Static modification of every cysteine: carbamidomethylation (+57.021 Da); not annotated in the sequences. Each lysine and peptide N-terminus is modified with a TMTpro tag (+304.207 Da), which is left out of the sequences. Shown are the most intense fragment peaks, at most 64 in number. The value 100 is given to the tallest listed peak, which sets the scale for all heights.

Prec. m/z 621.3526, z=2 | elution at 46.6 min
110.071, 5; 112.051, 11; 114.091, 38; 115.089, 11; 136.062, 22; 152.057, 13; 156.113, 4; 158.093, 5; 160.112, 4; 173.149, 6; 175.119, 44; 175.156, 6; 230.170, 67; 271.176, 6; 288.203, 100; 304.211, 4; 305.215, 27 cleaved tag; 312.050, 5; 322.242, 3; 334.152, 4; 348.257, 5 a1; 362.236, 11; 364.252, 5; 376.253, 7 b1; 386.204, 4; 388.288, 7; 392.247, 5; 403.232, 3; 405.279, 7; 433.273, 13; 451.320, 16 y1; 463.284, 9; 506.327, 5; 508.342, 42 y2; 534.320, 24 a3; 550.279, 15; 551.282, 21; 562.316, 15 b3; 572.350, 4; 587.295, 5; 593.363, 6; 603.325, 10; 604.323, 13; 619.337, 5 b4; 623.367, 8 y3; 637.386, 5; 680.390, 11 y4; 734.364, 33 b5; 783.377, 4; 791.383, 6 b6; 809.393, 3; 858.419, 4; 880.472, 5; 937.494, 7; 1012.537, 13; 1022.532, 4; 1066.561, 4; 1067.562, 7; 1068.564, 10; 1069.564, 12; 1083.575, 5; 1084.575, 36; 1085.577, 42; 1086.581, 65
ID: AEGGDGK - 90%; else AGEGDGK - 5%
The peaks leave doubt about the order of one residue pair.
Modifications: only the fixed ones
Molecular formula: C40[13C]14H90N10[15N]4O18
Precursor mass error: -0.2 ppm
Intensity explained: 21%
Backbone bonds with an ion: 5 of 6
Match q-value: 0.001
Protein: Probable E3 ubiquitin-protein ligase HECTD4 (HECTD4, Q9Y4D8)
Measured neutral mass: 1240.691 Da

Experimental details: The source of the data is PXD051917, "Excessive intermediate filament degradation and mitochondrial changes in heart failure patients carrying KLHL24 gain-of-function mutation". The sample was obtained from Homo sapiens. The proteins were cleaved with trypsin. Peptides were fragmented with HCD and the spectra were recorded on Orbitrap Exploris 480.